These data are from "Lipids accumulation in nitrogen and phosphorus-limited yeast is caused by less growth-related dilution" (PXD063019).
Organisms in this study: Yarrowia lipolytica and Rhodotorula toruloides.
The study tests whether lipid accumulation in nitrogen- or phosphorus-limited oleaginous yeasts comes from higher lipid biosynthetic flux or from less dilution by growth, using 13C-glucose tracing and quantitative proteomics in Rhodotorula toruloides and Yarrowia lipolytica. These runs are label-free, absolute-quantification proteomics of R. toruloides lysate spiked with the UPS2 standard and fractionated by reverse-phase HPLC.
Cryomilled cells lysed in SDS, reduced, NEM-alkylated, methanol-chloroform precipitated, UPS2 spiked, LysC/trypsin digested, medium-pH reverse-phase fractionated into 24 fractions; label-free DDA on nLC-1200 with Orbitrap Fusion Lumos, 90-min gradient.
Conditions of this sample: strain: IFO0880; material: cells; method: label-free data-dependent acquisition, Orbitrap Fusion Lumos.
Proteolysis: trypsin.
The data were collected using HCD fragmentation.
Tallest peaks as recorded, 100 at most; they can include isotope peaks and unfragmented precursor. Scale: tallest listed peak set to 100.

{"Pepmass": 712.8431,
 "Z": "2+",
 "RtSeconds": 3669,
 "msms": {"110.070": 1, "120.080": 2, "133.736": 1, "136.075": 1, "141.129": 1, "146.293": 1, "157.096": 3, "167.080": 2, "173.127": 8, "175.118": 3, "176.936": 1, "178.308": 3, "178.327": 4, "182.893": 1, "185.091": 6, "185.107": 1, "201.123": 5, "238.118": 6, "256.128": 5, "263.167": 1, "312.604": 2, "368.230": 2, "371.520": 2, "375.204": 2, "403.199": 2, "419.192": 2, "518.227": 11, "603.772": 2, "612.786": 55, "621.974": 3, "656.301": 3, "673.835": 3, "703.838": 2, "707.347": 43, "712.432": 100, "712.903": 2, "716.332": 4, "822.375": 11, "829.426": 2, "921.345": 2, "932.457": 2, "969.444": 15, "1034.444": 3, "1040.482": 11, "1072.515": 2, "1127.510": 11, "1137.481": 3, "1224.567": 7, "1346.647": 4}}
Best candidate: LSPSAFDPSNFSR
Estimated probability: 0.99
Theoretical neutral mass: 1423.6732 Da
Precursor mass error: -1.1 ppm
Share of listed intensity explained: 57%
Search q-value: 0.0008
Precursor neutral mass: 1423.672 Da
Stretches of unproven order: P8-S12
Marked peaks: imm(F) at 120.08, int(SP-CO) at 157.10, int(SP-H2O) at 167.08, a2 at 173.13, y1 at 175.12, int(SP) at 185.09, b2 at 201.12, int(PSA-H2O) at 238.12, int(PSA) at 256.13, int(PSAF) at 403.20, int(PSAFD) at 518.23, y11(2+) at 612.79, y12(2+) at 656.30, p-H2O(2+) at 703.84, y6 at 707.35, y7 at 822.38, y8 at 969.44, y9 at 1040.48, y10 at 1127.51, y11 at 1224.57